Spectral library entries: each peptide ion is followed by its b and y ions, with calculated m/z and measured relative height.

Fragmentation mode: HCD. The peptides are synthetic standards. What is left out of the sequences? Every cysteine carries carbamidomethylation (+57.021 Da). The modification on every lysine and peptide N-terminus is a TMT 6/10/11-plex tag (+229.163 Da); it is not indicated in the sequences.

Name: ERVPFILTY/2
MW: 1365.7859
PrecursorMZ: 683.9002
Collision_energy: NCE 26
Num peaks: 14
182.081 6 y1
283.129 31 y2
396.213 5 y3
429.755 6 b5++
486.297 23 b6++
542.839 75 b7++
593.363 100 b8++
614.382 7 b3
753.418 5 y6
858.503 4 b5
971.588 26 b6
1008.588 3 y8
1084.672 42 b7
1185.719 5 b8

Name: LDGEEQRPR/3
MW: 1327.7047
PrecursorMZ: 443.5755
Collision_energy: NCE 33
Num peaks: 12
175.119 36 y1
272.172 39 y2
278.669 91 y4++
343.191 34 y5++
343.254 7 b1
436.223 100 y7++
458.281 52 b2
493.736 23 y8++
515.303 46 b3
529.277 15 b7++
644.345 53 b4
773.388 31 b5

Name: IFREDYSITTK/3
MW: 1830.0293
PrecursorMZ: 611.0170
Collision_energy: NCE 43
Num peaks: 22
323.716 15 b3++
343.254 35 b1
376.276 48 y1
388.237 10 b4++
445.750 100 b5++
477.323 42 y2
490.323 17 b2
527.282 6 b6++
570.798 16 b7++
578.371 55 y3
627.340 3 b8++
646.424 3 b3
677.864 2 b9++
691.455 10 y4
744.898 2 y10++
775.466 2 b4
778.487 10 y5
890.493 12 b5
941.551 8 y6
1053.557 2 b6
1056.578 1 y7
1140.589 5 b7

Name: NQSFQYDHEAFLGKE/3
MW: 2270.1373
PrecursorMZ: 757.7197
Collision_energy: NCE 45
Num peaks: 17
148.060 3 y1
344.213 51 b1
472.272 65 b2
505.318 20 y2
559.304 100 b3
562.340 72 y3
625.294 24 b8++
675.424 43 y4
689.815 12 b9++
706.372 63 b4
725.333 5 b10++
822.492 22 y5
834.431 59 b5
893.529 20 y6
997.494 12 b6
1022.572 7 y7
1112.521 57 b7

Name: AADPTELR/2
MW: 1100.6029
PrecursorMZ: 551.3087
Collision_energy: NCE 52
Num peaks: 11
175.119 90 y1
288.203 62 y2
301.207 39 b1
372.244 29 b2
417.246 3 y3
487.271 100 b3
518.293 2 y4
584.324 5 b4
615.346 46 y5
685.372 3 b5
814.414 1 b6

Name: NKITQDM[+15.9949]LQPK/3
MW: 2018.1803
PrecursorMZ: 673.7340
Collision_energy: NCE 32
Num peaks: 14
351.239 4 b2++
376.276 7 y1
407.781 11 b3++
458.305 11 b4++
473.328 100 y2
522.334 11 b5++
579.848 81 b6++
601.387 15 y3
653.365 30 b7++
709.908 26 b8++
714.471 7 y4
773.937 44 b9++
861.507 11 y5
1158.688 4 b6

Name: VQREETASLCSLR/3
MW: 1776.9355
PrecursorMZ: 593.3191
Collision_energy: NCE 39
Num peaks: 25
175.119 100 y1
268.136 8 y4++
288.203 11 y2
307.203 20 b3++
329.239 27 b1
371.724 10 b4++
375.235 18 y3
436.245 21 b5++
457.297 21 b2
486.769 10 b6++
522.288 19 b7++
535.266 37 y4
565.804 63 b8++
622.346 42 b9++
648.350 23 y5
702.361 29 b10++
735.382 52 y6
745.877 19 b11++
802.419 18 b12++
806.419 38 y7
907.467 34 y8
1036.509 11 y9
1043.568 4 b7
1130.600 4 b8
1165.552 10 y10

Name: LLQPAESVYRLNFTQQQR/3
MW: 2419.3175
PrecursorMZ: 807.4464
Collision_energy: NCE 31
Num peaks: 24
175.119 41 y1
343.254 65 b1
431.236 6 y3
456.338 47 b2
584.397 71 b3
660.342 18 y5
677.355 6 y10++
693.901 18 b10++
750.443 12 b11++
752.487 12 b5
770.405 88 y12++
880.998 12 b13++
881.529 47 b6
918.971 100 y15++
921.454 24 y7
931.522 18 b14++
968.561 12 b7
983.000 53 y16++
995.552 35 b15++
1034.538 24 y8
1039.542 94 y17++
1059.581 29 b16++
1067.630 18 b8
1123.610 41 b17++

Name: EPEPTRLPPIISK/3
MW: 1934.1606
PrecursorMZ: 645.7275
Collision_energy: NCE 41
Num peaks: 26
359.213 100 b1
376.276 32 y1
393.768 6 y5++
442.294 30 y6++
456.266 24 b2
463.308 52 y2
470.258 65 b6++
526.801 7 b7++
575.327 4 b8++
576.392 48 y3
576.887 3 y8++
585.308 71 b3
623.853 5 b9++
627.411 2 y9++
675.937 45 y10++
680.395 8 b10++
689.476 13 y4
736.937 4 b11++
783.409 10 b5
786.529 52 y5
788.985 81 y12++
883.581 82 y6
939.510 6 b6
996.665 14 y7
1052.594 2 b7
1359.783 4 b10

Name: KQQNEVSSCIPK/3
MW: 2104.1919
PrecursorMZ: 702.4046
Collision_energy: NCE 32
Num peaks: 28
237.168 5 y2++
294.218 2 b1++
358.247 3 b2++
376.276 6 y1
422.276 6 b3++
473.328 100 y2
479.298 8 b4++
543.819 57 b5++
586.413 9 y3
587.428 4 b1
593.353 45 b6++
636.869 25 b7++
680.385 14 b8++
759.893 4 y11++
760.401 44 b9++
816.943 34 b10++
833.475 11 y5
843.545 1 b3
920.507 27 y6
1019.576 8 y7
1086.631 3 b5
1148.618 2 y8
1185.699 3 b6
1262.661 1 y9
1272.731 1 b7
1359.763 1 b8
1519.794 2 b9
1632.878 3 b10